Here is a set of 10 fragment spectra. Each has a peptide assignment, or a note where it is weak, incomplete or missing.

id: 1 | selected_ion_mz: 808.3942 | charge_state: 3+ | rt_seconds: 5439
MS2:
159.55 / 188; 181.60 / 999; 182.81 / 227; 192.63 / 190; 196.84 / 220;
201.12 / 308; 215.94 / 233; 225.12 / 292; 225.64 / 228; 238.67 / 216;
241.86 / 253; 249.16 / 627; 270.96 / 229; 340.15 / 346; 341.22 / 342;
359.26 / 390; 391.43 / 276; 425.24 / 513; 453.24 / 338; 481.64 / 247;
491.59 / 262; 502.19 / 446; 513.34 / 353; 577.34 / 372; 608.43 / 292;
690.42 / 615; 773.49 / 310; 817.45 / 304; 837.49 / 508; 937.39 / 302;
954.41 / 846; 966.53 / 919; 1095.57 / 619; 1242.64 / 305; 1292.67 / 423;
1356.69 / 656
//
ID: [Glu->pyro-Glu]-ELDINSDNAINFEEFLAM[Oxidation]VIK (tentative, 50%)
Ions assigned: b(2) (225.12) | b(3) (340.15) | y(3) (359.26) | a(4) (425.24) | b(4) (453.24) | y(5)-64 (513.34) | y(5) (577.34) | y(6) (690.42) | y(7)-64 (773.49) | y(7) (837.49) | b(9)-17 (937.39) | b(9) (954.41) | y(8) (966.53) | y(9) (1095.57) | y(10) (1242.64) | y(11) (1356.69)

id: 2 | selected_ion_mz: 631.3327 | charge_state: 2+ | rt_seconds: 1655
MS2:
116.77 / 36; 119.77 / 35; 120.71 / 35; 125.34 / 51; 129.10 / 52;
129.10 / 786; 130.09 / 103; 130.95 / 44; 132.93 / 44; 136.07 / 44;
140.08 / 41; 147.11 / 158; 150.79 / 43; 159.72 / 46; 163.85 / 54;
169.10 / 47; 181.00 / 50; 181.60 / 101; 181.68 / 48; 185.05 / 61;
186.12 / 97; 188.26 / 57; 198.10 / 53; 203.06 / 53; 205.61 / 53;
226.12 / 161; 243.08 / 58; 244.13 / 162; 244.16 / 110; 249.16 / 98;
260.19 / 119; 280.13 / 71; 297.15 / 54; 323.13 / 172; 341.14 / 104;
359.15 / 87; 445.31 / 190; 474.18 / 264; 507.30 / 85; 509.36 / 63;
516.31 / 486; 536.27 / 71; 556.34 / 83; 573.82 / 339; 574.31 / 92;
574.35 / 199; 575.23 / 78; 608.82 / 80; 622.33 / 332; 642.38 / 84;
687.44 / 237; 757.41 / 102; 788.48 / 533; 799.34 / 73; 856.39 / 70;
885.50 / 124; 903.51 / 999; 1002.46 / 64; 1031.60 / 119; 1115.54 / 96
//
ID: DDKDTIEK[Carbamidomethyl]LK (fair, 75%)
Ions assigned: y(1)-18 (129.10) | y(1)-17 (130.09) | y(1) (147.11) | a(2) (203.06) | internal DK (244.13) | y(2) (260.19) | b(3)-18 (341.14) | b(3) (359.15) | y(3) (445.31) | b(4) (474.18) | y(8)-18^2 (507.30) | y(8)^2 (516.31) | y(4)-18 (556.34) | y(9)^2 (573.82) | y(4) (574.35) | b(5) (575.23) | prec-18^2 (622.33) | y(5) (687.44) | y(6) (788.48) | b(7)-18 (799.34) | y(7)-18 (885.50) | y(7) (903.51) | y(8) (1031.60) | b(9) (1115.54)

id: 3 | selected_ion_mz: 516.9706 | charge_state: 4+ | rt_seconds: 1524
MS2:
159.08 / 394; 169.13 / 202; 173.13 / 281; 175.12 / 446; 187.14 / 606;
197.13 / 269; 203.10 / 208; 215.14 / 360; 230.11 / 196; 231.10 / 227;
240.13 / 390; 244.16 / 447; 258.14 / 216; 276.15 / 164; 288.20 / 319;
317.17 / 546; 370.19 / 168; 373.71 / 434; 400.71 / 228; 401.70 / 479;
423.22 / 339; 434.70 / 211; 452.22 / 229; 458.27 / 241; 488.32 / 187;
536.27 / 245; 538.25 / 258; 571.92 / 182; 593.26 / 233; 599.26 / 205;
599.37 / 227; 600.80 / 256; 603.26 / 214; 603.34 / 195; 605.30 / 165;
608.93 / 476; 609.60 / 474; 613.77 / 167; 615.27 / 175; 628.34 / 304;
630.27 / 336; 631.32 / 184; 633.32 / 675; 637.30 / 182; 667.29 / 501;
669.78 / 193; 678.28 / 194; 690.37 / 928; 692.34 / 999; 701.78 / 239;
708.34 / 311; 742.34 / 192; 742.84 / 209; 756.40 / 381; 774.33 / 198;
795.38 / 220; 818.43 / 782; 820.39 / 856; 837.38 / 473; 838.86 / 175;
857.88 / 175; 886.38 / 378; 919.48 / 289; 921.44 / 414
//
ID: SAETEKEM[Oxidation]ANM[Dioxidation]KEDFEK (speculative, 35%)
Ions assigned: b(2) (159.08) | y(2)-18 (258.14) | y(2) (276.15) | y(3) (423.22) | y(4) (538.25) | y(14)^3 (593.26) | y(5) (667.29) | y(12)-64^2 (742.34) | y(12)-64^2 iso1 (742.84) | y(12)^2 (774.33) | y(6) (795.38) | y(13)^2 (838.86)

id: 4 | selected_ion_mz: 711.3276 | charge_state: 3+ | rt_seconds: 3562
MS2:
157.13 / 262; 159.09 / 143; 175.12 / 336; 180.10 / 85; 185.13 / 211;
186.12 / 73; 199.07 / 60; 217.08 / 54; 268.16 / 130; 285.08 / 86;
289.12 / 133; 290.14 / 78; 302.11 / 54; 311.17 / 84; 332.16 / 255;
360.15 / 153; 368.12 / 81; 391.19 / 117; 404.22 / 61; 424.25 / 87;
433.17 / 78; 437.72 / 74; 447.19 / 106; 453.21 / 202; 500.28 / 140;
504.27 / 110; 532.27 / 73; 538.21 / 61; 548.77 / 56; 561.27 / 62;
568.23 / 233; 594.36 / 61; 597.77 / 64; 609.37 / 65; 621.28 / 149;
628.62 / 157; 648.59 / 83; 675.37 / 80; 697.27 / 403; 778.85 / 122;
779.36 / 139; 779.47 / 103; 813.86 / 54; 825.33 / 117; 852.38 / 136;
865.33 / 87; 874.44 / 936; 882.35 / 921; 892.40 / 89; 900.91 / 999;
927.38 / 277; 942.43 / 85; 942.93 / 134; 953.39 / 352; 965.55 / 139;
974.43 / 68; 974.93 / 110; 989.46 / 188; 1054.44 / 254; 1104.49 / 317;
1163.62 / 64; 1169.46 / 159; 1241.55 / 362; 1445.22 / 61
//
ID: ALM[Oxidation]PFDSLHDDPC[Carbamidomethyl]LLTN[Deamidated]R (firm, 99%)
Calculated mass: 2130.9714 Da
Ions assigned: a(2) (157.13) | y(1) (175.12) | b(2) (185.13) | internal TN[Deamidated]-18 (199.07) | internal TN[Deamidated] (217.08) | b(3)-64 (268.16) | y(2) (290.14) | b(3) (332.16) | internal PFD (360.15) | internal HDD (368.12) | y(3) (391.19) | y(7)^2 (437.72) | internal PFDS (447.19) | internal DSLH (453.21) | y(4) (504.27) | y(10)^2 (621.28) | y(13)^2 (778.85) | y(13)^2 iso1 (779.36) | y(14)^2 (852.38) | y(7) (874.44) | y(15)-17^2 (892.40) | y(15)^2 (900.91) | y(16)-64^2 (942.43) | y(16)-64^2 iso1 (942.93) | y(16)^2 (974.43) | y(16)^2 iso1 (974.93) | y(8) (989.46) | y(9) (1104.49) | y(10) (1241.55)

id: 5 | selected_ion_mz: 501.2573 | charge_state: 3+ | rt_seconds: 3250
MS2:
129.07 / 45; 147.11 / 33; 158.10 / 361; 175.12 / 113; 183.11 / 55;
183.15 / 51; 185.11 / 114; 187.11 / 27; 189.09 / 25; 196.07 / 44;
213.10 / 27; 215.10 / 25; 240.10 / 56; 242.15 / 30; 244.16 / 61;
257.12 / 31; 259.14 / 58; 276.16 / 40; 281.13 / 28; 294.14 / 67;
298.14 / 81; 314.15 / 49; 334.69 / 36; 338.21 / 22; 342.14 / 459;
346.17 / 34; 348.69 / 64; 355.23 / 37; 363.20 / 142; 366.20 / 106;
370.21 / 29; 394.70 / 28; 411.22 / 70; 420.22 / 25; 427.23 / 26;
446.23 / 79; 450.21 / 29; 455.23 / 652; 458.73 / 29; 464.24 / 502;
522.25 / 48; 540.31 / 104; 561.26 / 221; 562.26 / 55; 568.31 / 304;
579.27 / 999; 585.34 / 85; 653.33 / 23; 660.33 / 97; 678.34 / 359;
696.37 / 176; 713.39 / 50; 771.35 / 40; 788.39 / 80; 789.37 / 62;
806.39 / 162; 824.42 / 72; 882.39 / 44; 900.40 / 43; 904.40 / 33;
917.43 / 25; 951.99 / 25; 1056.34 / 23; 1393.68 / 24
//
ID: [Delta:H(2)C(2)]-WELLQQVDTSTR (good, 90%)
Calculated mass: 1500.7573 Da
Ions assigned: y(1) (175.12) | a(1) (185.11) | internal VD-28 (187.11) | internal TS (189.09) | b(1) (213.10) | internal VD (215.10) | internal LQ (242.15) | internal QQ (257.12) | y(2)-17 (259.14) | y(2) (276.16) | y(5)-18^2 (281.13) | a(2) (314.15) | b(2) (342.14) | y(3)-17 (346.17) | internal LLQ (355.23) | y(3) (363.20) | internal LQQ (370.21) | y(7)-18^2 (394.70) | a(3) (427.23) | y(4)-18 (446.23) | b(3) (455.23) | y(8)-18^2 (458.73) | y(4) (464.24) | a(4) (540.31) | y(5)-18 (561.26) | b(4) (568.31) | y(5) (579.27) | y(6)-18 (660.33) | y(6) (678.34) | b(5) (696.37) | y(7)-18 (788.39) | y(7)-17 (789.37) | y(7) (806.39) | b(6) (824.42) | y(8)-17 (917.43)

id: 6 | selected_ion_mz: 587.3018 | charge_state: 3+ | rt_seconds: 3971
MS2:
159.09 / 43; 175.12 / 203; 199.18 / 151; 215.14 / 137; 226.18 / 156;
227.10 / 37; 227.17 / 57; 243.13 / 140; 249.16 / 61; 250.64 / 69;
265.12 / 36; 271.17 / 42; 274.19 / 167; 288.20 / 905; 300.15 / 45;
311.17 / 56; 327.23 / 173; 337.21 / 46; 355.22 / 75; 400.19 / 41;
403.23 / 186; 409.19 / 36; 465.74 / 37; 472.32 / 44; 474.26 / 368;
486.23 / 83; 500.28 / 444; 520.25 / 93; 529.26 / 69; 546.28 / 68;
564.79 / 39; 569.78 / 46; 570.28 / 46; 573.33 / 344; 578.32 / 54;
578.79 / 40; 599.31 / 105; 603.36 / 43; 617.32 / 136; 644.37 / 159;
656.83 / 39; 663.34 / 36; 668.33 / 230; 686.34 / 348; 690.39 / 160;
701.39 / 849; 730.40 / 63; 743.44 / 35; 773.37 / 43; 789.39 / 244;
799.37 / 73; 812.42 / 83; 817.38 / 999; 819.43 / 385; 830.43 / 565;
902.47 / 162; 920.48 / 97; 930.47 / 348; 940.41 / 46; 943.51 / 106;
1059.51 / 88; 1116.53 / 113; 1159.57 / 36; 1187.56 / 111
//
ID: ERAEISMLEGAGLDIR (fair, 75%)
Ions assigned: y(1) (175.12) | internal EI-28 (215.14) | internal EI (243.13) | y(2)-17 (271.17) | y(2) (288.20) | internal LEG (300.15) | b(7)-18^2 (400.19) | y(3) (403.23) | b(7)^2 (409.19) | b(8)^2 (465.74) | b(4) (486.23) | y(5) (573.33) | b(5) (599.31) | y(6) (644.37) | b(6)-18 (668.33) | b(6) (686.34) | y(7) (701.39) | a(7) (789.39) | b(7)-18 (799.37) | y(8)-18 (812.42) | b(7) (817.38) | y(8) (830.43) | a(8) (902.47) | b(8) (930.47) | y(9) (943.51) | b(9) (1059.51) | b(10) (1116.53) | a(11) (1159.57) | b(11) (1187.56)

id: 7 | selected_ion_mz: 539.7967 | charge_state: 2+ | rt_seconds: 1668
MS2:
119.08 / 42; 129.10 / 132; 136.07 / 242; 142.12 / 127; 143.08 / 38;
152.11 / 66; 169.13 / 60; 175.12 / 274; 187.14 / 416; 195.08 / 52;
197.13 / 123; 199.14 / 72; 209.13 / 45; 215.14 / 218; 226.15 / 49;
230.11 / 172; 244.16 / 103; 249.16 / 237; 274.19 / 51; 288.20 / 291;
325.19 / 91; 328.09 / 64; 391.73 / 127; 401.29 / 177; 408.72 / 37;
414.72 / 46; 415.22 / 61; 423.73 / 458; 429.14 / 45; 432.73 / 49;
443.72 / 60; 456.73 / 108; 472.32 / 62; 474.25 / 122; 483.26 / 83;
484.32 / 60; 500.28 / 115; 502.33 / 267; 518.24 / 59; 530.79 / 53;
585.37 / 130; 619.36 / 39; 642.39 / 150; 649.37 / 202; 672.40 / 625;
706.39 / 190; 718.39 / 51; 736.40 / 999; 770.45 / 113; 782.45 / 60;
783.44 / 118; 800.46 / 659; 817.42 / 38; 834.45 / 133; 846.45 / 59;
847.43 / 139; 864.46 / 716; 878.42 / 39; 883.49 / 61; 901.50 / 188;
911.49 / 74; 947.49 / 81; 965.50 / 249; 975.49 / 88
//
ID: LTQSM[Oxidation]TIIR (fair, 75%)
Ions assigned: y(1) (175.12) | a(2) (187.14) | b(2)-18 (197.13) | b(2) (215.14) | internal TQ (230.11) | y(2) (288.20) | y(5)^2 (325.19) | y(3) (401.29) | y(7)-18^2 (423.73) | y(7)^2 (432.73) | y(8)-18^2 (474.25) | y(8)^2 (483.26) | y(4)-18 (484.32) | y(4) (502.33) | prec-18^2 (530.79) | y(5)-64 (585.37) | y(5) (649.37) | y(6)-64 (672.40) | y(6)-18 (718.39) | y(6) (736.40) | y(7)-64 (800.46) | y(7)-18 (846.45) | y(7)-17 (847.43) | y(7) (864.46) | y(8)-64 (901.50) | y(8)-18 (947.49) | y(8) (965.50)

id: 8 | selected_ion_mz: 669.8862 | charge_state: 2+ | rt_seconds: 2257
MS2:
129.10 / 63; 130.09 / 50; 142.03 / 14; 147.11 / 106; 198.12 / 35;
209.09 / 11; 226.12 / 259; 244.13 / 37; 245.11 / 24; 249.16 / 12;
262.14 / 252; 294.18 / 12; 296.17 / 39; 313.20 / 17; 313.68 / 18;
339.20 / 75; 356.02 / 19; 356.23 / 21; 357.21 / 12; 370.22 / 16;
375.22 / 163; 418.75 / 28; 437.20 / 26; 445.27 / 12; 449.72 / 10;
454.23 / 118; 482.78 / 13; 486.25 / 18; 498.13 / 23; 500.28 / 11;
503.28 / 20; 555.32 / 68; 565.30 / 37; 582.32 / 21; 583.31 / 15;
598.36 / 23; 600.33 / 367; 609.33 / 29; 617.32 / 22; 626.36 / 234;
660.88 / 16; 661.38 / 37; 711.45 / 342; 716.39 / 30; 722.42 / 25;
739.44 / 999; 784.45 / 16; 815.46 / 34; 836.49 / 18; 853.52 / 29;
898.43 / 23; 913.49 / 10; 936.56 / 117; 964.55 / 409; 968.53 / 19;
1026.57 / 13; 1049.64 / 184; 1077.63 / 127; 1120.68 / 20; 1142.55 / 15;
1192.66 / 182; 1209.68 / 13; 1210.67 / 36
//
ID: [Formyl]-KRIEAIPQIDK (fair, 65%); alternatively K[Formyl]RIEAIPQIDK (speculative, 20%)
The peaks do not settle the modification site.
Ions assigned for the leading candidate: a(1) (129.10) | y(1)-17 (130.09) | y(1) (147.11) | internal PQ-28 (198.12) | internal PQ (226.12) | y(2)-18 (244.13) | y(2)-17 (245.11) | y(2) (262.14) | b(2)-17 (296.17) | b(2) (313.20) | b(5)^2 (313.68) | internal IPQ (339.20) | y(6)^2 (357.21) | b(6)^2 (370.22) | y(3) (375.22) | b(7)^2 (418.75) | internal PQID (454.23) | b(8)^2 (482.78) | y(4)-17 (486.25) | y(4) (503.28) | b(4) (555.32) | y(5)-18 (582.32) | y(5)-17 (583.31) | a(5) (598.36) | y(5) (600.33) | b(5)-17 (609.33) | b(5) (626.36) | prec-18^2 (660.88) | prec-17^2 (661.38) | a(6) (711.45) | b(6)-17 (722.42) | b(6) (739.44) | y(7) (784.45) | b(7) (836.49) | y(8) (913.49) | a(8) (936.56) | b(8) (964.55) | y(9) (1026.57) | a(9) (1049.64) | b(9) (1077.63) | b(10) (1192.66)

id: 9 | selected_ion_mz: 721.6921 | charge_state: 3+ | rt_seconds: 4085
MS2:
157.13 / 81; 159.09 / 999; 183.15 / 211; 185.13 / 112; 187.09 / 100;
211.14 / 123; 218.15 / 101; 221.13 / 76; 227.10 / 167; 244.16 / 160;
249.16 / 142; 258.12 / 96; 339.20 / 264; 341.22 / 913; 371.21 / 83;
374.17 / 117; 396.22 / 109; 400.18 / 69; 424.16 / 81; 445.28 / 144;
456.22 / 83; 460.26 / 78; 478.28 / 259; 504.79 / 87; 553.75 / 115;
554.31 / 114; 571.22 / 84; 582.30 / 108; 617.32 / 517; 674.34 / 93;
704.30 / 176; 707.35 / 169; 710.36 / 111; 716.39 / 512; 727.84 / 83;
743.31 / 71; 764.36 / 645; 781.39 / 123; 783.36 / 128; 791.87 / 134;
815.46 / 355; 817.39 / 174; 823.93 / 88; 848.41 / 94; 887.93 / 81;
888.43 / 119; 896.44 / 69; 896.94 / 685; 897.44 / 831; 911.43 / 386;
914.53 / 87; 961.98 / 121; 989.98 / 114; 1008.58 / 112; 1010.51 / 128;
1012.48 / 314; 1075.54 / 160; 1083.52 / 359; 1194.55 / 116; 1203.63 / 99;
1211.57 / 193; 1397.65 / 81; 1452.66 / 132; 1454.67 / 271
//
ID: IAWPLQGWQATFGGGDHPPK (firm, 99%)
Calculated mass: 2162.0698 Da
Ions assigned: a(2) (157.13) | immonium W (159.09) | internal PL-28 (183.15) | b(2) (185.13) | internal PL (211.14) | y(2) (244.16) | internal AW (258.12) | internal PLQ (339.20) | y(3) (341.22) | b(3) (371.21) | y(8)-17^2 (374.17) | internal PLQG (396.22) | y(9)^2 (456.22) | y(4)-18 (460.26) | y(4) (478.28) | internal PLQGW (582.30) | y(7) (707.35) | internal PLQGWQ (710.36) | y(14)^2 (727.84) | y(8) (764.36) | y(15)-17^2 (783.36) | y(15)^2 (791.87) | y(16)^2 (848.41) | y(17)-18^2 (887.93) | y(17)-17^2 (888.43) | y(17)^2 (896.94) | y(17)^2 iso1 (897.44) | y(9) (911.43) | y(18)^2 (989.98) | y(10) (1012.48) | y(11) (1083.52) | y(12)-17 (1194.55) | y(12) (1211.57) | y(13) (1397.65) | y(14) (1454.67)

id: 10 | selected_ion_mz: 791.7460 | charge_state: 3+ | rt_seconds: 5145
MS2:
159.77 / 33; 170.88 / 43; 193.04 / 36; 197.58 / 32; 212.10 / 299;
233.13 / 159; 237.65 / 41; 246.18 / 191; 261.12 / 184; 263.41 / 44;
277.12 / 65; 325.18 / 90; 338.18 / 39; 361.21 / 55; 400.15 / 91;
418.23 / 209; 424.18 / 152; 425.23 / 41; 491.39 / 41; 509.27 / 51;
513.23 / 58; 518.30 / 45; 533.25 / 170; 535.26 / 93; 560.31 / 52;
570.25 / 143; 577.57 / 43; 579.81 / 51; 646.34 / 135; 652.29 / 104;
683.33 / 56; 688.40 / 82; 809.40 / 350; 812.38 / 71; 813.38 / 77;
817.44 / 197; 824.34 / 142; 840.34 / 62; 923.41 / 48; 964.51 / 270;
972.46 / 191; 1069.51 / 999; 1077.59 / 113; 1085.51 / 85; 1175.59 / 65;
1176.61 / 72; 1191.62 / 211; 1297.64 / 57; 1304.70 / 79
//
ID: KFELGLEFLNLPYYIDGDVK (fair, 75%)
Ions assigned: internal PY-28 (233.13) | y(2) (246.18) | internal PY (261.12) | internal FE (277.12) | internal NLP (325.18) | y(3) (361.21) | y(4) (418.23) | internal PYY (424.18) | b(4) (518.30) | y(5) (533.25) | y(9)^2 (535.26) | y(6) (646.34) | internal PYYID (652.29) | b(6) (688.40) | y(7) (809.40) | b(7) (817.44) | b(8) (964.51) | y(8) (972.46) | y(9) (1069.51) | b(9) (1077.59)

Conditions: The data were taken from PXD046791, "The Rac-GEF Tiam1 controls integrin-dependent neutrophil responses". Sample organism: Mus musculus. Enzyme used for proteolysis: trypsin. MS2 spectra: HCD, acquired on Orbitrap Fusion Lumos.